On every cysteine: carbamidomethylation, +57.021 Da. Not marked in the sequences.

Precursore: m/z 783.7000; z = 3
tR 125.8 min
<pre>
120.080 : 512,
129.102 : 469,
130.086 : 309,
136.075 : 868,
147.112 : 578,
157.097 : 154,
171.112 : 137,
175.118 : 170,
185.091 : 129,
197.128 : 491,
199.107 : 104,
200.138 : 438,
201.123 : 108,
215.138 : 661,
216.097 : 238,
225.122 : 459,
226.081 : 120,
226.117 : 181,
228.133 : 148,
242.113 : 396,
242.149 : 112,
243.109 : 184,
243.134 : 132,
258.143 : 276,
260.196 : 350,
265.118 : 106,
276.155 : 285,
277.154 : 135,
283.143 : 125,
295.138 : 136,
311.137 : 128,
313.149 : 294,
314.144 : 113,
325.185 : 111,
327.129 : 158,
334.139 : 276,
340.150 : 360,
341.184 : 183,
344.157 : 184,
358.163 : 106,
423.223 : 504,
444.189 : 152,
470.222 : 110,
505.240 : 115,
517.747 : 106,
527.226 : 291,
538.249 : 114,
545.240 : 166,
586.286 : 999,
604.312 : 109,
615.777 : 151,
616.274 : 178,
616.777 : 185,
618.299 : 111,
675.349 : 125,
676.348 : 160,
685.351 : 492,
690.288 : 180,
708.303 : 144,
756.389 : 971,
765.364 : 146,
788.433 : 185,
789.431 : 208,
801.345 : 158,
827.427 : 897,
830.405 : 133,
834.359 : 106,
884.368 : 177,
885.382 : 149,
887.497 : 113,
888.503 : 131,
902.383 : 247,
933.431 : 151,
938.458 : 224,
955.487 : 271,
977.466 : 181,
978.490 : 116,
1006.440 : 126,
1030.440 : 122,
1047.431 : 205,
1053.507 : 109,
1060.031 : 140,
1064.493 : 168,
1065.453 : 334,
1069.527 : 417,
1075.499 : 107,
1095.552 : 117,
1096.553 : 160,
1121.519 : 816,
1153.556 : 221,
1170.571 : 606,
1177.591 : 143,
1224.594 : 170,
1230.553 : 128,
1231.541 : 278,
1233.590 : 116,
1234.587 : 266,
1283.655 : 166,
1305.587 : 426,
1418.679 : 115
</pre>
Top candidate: ELDPTNMTYITNQAAVYFEK at M+1 (0.85) / none of these (0.15)
Mods: none | Calculated monoisotopic mass: 2347.1042 Da | Matched intensity: 58% | From protein: Stress-induced-phosphoprotein 1 (STIP1, P31948) | Residues: 253-272 | Protein's organism: Homo sapiens | Precursor neutral mass: 2348.078 Da (M+1 peak) | Residues whose order the peaks leave open: E1-L2, P4-M7
Peak assignments: 147.112: y1 +K | 276.155: y2 +E | 423.223: y3 +F | 586.286: y4 +Y | 685.351: y5 +V | 756.389: y6 +A | 827.427: y7 +A | 955.487: y8 +Q | 1069.527: y9 +N | 1170.571: y10 +T | 1283.655: y11 +I | 243.134: b2 +EL | 358.163: b3 +D | 801.345: b7 | 902.383: b8 +T | 1065.453: b9 +Y | 129.102: y1-H2O | 130.086: y1-NH3 | 258.143: y2-H2O | 938.458: y8-NH3 | 1153.556: y10-NH3 | 225.122: b2-H2O | 340.150: b3-H2O | 538.249: b5-H2O | 1047.431: b9-H2O | 215.138: a2 | 171.112: AV internal | 199.107: PT internal | 216.097: TN internal | 242.149: AAV internal | 243.109: NQ internal | 265.118: TY internal | 277.154: YI internal | 283.143: YF-CO internal | 295.138: PTN-H2O internal | 311.137: YF internal | 313.149: PTN internal | 314.144: NQA internal | 344.157: TNQ internal | 444.189: PTNM internal | 545.240: PTNMT internal | 708.303: PTNMTY internal | 120.080: imm F | 136.075: imm Y

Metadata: The material is from Homo sapiens. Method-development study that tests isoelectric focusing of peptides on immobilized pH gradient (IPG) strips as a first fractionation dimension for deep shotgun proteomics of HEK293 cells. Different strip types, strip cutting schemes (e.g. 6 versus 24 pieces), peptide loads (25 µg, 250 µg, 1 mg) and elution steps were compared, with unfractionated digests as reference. The sample: run type: fraction series; strain: HEK293; material: cells; dose: 1 mg peptide; fraction: 01. Proteolytic enzyme: trypsin. How were the ions fragmented? By HCD.